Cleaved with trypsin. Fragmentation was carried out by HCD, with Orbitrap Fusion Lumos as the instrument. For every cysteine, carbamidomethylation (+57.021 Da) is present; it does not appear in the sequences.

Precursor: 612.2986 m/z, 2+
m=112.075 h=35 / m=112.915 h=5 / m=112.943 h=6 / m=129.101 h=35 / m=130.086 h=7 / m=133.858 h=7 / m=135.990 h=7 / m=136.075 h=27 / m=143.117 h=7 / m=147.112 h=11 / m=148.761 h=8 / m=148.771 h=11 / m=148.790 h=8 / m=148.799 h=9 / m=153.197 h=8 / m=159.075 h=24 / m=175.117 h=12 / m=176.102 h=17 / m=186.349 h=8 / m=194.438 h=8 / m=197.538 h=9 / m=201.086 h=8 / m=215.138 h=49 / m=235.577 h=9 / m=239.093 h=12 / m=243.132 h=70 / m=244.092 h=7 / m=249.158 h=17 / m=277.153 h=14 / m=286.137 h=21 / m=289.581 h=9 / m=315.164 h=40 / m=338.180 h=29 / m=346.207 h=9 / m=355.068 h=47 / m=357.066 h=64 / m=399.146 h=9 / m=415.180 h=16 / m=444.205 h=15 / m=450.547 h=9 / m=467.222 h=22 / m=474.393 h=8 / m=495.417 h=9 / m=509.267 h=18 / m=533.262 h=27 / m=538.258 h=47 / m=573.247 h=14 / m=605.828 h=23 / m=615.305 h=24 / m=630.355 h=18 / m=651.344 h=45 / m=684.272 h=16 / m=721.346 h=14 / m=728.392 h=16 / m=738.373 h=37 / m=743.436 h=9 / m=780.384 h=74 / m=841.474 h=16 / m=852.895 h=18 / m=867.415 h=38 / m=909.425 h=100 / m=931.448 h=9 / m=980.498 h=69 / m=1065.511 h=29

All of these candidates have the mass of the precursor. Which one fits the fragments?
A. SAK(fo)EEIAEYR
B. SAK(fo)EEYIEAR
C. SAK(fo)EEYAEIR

A = SAK(fo)EEIAEYR.

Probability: 90%
Peak annotations:
909.425  y7
780.384  y6
538.258  y4
651.344  y5
315.164  b3
338.180  y2
1065.511  y8
136.075  Imm-Y
533.262  y8^2+
159.075  b2
467.222  y3
415.180  int. K(fo)EE
444.205  b4
573.247  b5
175.117  y1